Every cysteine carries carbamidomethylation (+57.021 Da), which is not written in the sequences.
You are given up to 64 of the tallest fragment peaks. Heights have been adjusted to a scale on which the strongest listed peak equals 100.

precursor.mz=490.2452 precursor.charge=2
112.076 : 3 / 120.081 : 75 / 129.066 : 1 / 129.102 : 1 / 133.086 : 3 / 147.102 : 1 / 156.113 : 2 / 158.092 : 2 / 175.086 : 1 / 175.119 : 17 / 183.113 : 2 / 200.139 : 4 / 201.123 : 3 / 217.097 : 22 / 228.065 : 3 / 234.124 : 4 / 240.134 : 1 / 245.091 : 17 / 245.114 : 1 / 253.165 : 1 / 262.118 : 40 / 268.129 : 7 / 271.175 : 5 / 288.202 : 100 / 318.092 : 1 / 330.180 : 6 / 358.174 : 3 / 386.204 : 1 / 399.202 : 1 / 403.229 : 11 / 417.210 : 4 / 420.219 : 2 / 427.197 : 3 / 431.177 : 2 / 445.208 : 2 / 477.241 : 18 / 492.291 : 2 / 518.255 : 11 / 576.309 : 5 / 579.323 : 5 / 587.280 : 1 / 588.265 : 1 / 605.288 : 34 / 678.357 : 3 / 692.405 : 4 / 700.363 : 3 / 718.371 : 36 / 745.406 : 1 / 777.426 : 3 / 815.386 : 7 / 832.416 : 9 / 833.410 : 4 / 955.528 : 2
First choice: FNLSDDIR
Chance of being right: 99%
Alternatives: none in contention
Chemical formula: C42H66N12O15
Monoisotopic mass: 978.4771 Da
Matched intensity: 77%
Bond coverage: 7 of 7
Protein: Protein FAM200C (FAM200C, Q8IZ13)
Protein positions: 562-569
Protein's organism: Homo sapiens
Residues whose order the peaks leave open: none
Ion assignments: 120.081 [immonium F]; 158.092 [y1-NH3]; 175.119 [y1]; 183.113 [LS-H2O internal]; 201.123 [LS internal]; 234.124 [a2]; 245.091 [b2-NH3]; 262.118 [b2]; 271.175 [y2-NH3]; 288.202 [y2]; 318.092 [SDD internal]; 358.174 [b3-NH3]; 386.204 [y3-NH3]; 403.229 [y3]; 431.177 [LSDD internal]; 445.208 [b4-NH3]; 518.255 [y4]; 587.280 [y5-H2O]; 588.265 [y5-NH3]; 605.288 [y5]; 700.363 [y6-H2O]; 718.371 [y6]; 815.386 [y7-NH3]; 832.416 [y7]

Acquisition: Taxon: Homo sapiens. The fragmentation method was HCD.